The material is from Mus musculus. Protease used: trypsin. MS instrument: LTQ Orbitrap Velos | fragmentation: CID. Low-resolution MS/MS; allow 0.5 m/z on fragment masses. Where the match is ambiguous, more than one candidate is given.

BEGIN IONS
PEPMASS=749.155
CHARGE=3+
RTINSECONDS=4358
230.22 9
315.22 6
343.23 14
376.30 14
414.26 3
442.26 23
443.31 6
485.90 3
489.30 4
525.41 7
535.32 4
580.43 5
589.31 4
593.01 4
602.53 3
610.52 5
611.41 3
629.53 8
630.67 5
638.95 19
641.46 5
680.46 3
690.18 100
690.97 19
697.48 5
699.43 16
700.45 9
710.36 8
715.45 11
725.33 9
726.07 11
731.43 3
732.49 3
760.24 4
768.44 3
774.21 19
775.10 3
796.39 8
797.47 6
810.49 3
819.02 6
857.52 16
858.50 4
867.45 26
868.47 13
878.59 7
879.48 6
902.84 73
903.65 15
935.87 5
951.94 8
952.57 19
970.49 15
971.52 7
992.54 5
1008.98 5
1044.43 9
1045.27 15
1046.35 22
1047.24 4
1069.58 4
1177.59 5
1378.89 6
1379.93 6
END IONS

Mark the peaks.
| m/z | ion |
|---|---|
| 376.30 | y1 |
| 489.30 | y2 |
| 602.53 | y3 |
| 699.43 | y4 |
| 593.01 | y6(2+) |
| 641.46 | y7(2+) |
| 1378.89 | y8 |
| 690.18 | y8(2+) |
| 725.33 | y9(2+) |
| 819.02 | y10(2+) |
| 902.84 | y12(2+) |
| 952.57 | y13(2+) |
| 343.23 | b1 |
| 442.26 | b2 |
| 796.39 | b5 |
| 867.45 | b6 |
| 710.36 | b9(2+) |
| 774.21 | b10(2+) |
| 810.49 | y5-17 |
| 315.22 | a1 |
| 768.44 | a5 |
| 443.31 | b2+i |
| 868.47 | b6+i |
| 1379.93 | y8+i |

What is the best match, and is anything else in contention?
{"[+229.1629]-IVPAWAPPK[+229.1629]QPILK[+229.1629]": 0.99}

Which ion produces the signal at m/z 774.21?
At m/z 774.21 the ion is b10(2+), which denotes the first 10 residues (IVPAWAPPKQ), charge 2+.